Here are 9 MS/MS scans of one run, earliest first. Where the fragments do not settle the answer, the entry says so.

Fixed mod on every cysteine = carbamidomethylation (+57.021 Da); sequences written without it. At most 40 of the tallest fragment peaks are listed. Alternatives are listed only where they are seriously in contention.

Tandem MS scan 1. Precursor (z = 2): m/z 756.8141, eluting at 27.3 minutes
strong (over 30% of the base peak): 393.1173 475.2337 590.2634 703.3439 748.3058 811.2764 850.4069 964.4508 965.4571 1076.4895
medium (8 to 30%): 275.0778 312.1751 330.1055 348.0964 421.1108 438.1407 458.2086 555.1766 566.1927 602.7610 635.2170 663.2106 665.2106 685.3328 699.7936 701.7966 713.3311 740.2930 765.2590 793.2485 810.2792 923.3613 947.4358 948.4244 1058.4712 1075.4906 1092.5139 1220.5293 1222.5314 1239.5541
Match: NCYQ[Ammonia-loss]NFLDYHR
Certainty: leaning
Other candidates: NCYQN[Ammonia-loss]FLDYHR - doubtful
Neutral mass: 1511.614 Da
Assigned peaks, taking the likeliest candidate: 590.2634 (y4), 703.3439 (y5), 850.4069 (y6), 475.2337 (y3), 748.3058 (precursor-NH3++), 965.4571 (y7 M+1), 964.4508 (y7), 810.2792 (b6), 663.2106 (b5), 947.4358 (y7-NH3), 421.1108 (b3-NH3), 1075.4906 (y8), 635.2170 (a5), 312.1751 (y2), 1058.4712 (y8-NH3), 438.1407 (b3), 1220.5293 (y9-H2O), 923.3613 (b7), 275.0778 (b2), 699.7936 (y10++), 458.2086 (y3-NH3), 685.3328 (y5-H2O), 793.2485 (b6-NH3)

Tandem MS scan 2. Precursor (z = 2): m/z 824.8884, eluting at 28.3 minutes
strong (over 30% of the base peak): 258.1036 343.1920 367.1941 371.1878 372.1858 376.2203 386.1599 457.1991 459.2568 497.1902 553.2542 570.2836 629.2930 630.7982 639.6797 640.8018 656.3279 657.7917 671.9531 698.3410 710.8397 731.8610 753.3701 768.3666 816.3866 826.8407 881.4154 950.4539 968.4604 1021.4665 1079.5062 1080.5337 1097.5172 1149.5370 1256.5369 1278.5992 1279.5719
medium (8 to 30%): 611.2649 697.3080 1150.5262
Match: ADALQAGASQ[Ammonia-loss]FETSAAK
Certainty: tentative
Other candidates: none close
Neutral mass: 1647.762 Da
Assigned peaks: 731.8610 (y15++), 570.2836 (b6), 553.2542 (b6-NH3), 768.3666 (b9-NH3), 1278.5992 (y13), 1079.5062 (y11), 258.1036 (b3), 630.7982 (y13-H2O++), 753.3701 (y7), 459.2568 (y5-H2O), 816.3866 (precursor-NH3++), 371.1878 (b4), 343.1920 (a4), 698.3410 (b8), 376.2203 (y4), 1256.5369 (b13-NH3), 1150.5262 (y12)

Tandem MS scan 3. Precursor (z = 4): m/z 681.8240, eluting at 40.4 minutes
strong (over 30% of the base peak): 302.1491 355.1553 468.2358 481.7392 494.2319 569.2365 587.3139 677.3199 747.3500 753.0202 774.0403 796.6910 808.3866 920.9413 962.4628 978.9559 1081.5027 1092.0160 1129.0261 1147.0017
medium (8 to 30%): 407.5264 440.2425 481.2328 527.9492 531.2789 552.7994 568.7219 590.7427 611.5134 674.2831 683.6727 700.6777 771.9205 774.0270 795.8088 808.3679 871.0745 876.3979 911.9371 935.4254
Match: PGAELPTGTHVLFLHHTECTHSPW
Certainty: tentative
Other candidates: none close
Neutral mass: 2723.267 Da
Assigned peaks: 302.1491 (y2), 468.2358 (b5), 677.3199 (precursor-H2O++++), 1129.0261 (y19++), 587.3139 (b12++), 808.3866 (b22+++), 355.1553 (b4), 753.0202 (y19+++), 494.2319 (internal-PTGTH), 481.2328 (b10++), 568.7219 (y9-H2O++)

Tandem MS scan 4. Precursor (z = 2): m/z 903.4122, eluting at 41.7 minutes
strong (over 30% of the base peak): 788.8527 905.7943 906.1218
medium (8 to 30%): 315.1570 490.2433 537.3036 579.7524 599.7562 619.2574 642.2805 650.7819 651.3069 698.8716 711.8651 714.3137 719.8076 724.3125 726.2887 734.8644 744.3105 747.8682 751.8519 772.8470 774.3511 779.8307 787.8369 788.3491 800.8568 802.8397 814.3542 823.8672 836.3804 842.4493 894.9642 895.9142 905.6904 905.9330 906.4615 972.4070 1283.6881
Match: TPHCFLTDQGAAQFAAA
Certainty: tentative
Other candidates: none close
Neutral mass: 1804.810 Da
Assigned peaks: 714.3137 (b13++), 972.4070 (b8), 814.3542 (b15-H2O++)

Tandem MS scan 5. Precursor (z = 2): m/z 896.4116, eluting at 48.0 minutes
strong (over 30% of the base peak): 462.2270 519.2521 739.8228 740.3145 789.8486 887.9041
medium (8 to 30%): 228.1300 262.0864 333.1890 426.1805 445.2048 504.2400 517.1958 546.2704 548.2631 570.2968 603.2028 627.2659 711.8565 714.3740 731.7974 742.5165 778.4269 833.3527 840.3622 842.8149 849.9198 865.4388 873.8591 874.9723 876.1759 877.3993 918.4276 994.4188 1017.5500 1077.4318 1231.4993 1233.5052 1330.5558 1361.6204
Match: unassigned
Neutral mass: 1790.809 Da

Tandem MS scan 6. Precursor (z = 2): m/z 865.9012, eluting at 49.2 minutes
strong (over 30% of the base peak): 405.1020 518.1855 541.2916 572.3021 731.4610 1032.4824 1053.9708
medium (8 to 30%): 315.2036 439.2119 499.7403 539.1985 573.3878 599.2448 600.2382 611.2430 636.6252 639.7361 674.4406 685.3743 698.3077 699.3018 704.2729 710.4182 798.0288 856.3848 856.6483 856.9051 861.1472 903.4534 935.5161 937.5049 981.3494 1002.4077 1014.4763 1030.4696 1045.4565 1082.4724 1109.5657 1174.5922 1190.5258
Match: unidentified
Neutral mass: 1729.788 Da

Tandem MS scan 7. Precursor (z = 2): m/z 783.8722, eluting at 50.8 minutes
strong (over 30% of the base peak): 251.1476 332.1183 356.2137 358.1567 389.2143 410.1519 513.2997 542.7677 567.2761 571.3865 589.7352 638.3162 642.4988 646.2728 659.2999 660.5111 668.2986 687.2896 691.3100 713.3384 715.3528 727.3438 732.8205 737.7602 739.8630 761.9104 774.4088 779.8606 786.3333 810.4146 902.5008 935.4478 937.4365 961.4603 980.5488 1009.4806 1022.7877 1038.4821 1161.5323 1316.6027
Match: IHPEEDVQIQACK
Certainty: tentative
Other candidates: none close
Neutral mass: 1565.730 Da
Assigned peaks: 1316.6027 (y11), 961.4603 (y8), 727.3438 (y12++), 251.1476 (b2)

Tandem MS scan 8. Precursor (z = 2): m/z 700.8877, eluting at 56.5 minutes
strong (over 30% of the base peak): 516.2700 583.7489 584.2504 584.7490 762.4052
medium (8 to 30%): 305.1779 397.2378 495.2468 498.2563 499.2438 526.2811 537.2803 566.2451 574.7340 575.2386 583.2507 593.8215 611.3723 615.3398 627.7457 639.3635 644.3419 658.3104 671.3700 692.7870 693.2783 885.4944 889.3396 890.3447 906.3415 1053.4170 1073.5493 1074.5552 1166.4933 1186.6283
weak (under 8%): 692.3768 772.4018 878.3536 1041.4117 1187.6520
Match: LTLDT[Dehydrated]IFVPNTGK
Certainty: tentative
Other candidates: LTLD[Dehydrated]TIFVPNTGK - doubtful
Neutral mass: 1399.761 Da
Assigned peaks, taking the likeliest candidate: 516.2700 (y5), 762.4052 (y7), 1074.5552 (y10 M+1), 593.8215 (y11++), 615.3398 (y6), 1073.5493 (y10), 611.3723 (a6), 644.3419 (y12++), 1186.6283 (y11), 639.3635 (b6), 305.1779 (y3), 526.2811 (b5), 885.4944 (b8), 498.2563 (y5-H2O), 537.2803 (y10++), 499.2438 (y5-NH3), 692.3768 (precursor-NH3++)

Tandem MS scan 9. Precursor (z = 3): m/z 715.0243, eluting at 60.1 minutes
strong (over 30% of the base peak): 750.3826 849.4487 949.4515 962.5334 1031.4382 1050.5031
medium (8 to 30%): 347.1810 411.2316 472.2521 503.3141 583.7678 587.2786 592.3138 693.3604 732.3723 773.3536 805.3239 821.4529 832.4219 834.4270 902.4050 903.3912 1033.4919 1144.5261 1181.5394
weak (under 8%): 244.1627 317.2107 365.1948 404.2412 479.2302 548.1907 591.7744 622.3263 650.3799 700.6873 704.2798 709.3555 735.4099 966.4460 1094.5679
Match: NLHNITGVLMTDS[Dehydrated]DFVSAVK
Certainty: tentative
Other candidates: NLHNITGVLMTDSD[Dehydrated]FVSAVK - tentative; NLHNITGVLMTD[Dehydrated]SDFVSAVK - doubtful
Neutral mass: 2142.051 Da
Assigned peaks, taking the likeliest candidate: 849.4487 (b8), 1050.5031 (y10), 750.3826 (b7), 949.4515 (y9), 962.5334 (b9), 732.3723 (b7-H2O), 832.4219 (b8-NH3), 592.3138 (b5), 821.4529 (a8), 347.1810 (b6++), 693.3604 (b6), 503.3141 (y5), 1181.5394 (y11), 834.4270 (y8), 479.2302 (b4), 709.3555 (precursor-NH3+++), 650.3799 (y6)

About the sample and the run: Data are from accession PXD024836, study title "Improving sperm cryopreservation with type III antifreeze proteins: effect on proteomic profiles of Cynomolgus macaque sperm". The sample: organism: Macaca fascicularis; material: sperm. The peptides come from proteins digested with trypsin. Spectrometer: timsTOF Pro.